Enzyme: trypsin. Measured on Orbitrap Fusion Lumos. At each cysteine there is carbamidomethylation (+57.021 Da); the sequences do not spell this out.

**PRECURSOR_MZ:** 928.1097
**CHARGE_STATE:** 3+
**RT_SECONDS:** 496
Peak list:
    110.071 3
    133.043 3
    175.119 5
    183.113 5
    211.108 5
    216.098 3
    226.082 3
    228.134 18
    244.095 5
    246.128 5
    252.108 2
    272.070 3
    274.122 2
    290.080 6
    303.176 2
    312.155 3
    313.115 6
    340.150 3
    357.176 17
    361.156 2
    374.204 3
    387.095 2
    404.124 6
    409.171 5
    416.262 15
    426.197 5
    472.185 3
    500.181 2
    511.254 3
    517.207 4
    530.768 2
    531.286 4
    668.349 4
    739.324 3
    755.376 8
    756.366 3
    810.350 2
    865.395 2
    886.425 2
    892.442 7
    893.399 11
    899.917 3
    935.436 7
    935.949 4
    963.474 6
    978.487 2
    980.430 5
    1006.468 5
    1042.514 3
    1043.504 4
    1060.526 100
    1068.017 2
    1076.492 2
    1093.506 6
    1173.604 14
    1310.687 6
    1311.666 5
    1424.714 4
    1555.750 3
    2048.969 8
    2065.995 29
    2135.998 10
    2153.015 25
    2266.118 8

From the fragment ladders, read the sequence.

The uncharged mass of the precursor at m/z 928.1097 (3+) is 2781.307 Da.

Starting from water plus a proton (19.018), the y series reads from the C-terminus:
y1 175.119: +156.101 = R
y2 303.176: +128.057 = Q
y3 416.262: +113.086 = L/I
y4 531.286: +115.024 = D
y5 668.349: +137.063 = H
y6 755.376: +87.027 = S
y7 892.442: +137.066 = H
y8 963.474: +71.032 = A
y9 1060.526: +97.052 = P
y10 1173.604: +113.078 = L/I
y12 1424.714: +251.110 = perhaps H + N (order unknown)
y13 1555.750: +131.036 = M
y ion 2065.995: +510.245 = an unread stretch
y ion 2153.015: +87.020 = S
y ion 2266.118: +113.103 = L/I
Step from the last y ion to MH+: 516.20 = an unread stretch

b ions: N-terminus first, starting mass one proton (1.007):
b2 228.134: +227.127 = perhaps A + R, or L/I + N, or Q + V (order unknown)
b3 357.176: +129.042 = E
b4 517.207: +160.031 = C(+57.02)

Sequence with mass gaps: (227.127 Da)ECLS(510.245 Da)M(251.110 Da)LPAHSHDLQR. Mass does not tell L from I, so L stands for either.

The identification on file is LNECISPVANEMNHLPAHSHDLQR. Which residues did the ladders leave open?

LN accounts for the 227.127 gap (calc. 227.127).
PVANE accounts for the 510.245 gap (calc. 510.244).
NH accounts for the 251.110 gap (calc. 251.102).
Total: 2781.308 Da calculated, 2781.307 Da from the precursor.

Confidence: near certain
Explained peaks:
- imm(H), 110.071
- imm(C(cam)), 133.043
- y1, 175.119
- b2-NH3, 211.108
- b2, 228.134
- internal CI-CO, 246.128
- internal NH, 252.108
- internal EC-H2O, 272.070
- internal CI, 274.122
- internal EC, 290.080
- y2, 303.176
- b3-NH3, 340.150
- b3, 357.176
- internal CIS, 361.156
- internal NEC, 404.124
- y3, 416.262
- b4-NH3, 500.181
- b4, 517.207
- y9²⁺, 530.768
- y4, 531.286
- y5, 668.349
- y6, 755.376
- y7, 892.442
- y15²⁺, 899.917
- y16²⁺, 935.436
- y8, 963.474
- y9-H2O, 1042.514
- y9-NH3, 1043.504
- y9, 1060.526
- y19-H2O²⁺, 1068.017
- y10, 1173.604
- y11, 1310.687
- y12, 1424.714
- y13, 1555.750
- y18-NH3, 2048.969
- y18, 2065.995
- y19-NH3, 2135.998
- y19, 2153.015
- y20, 2266.118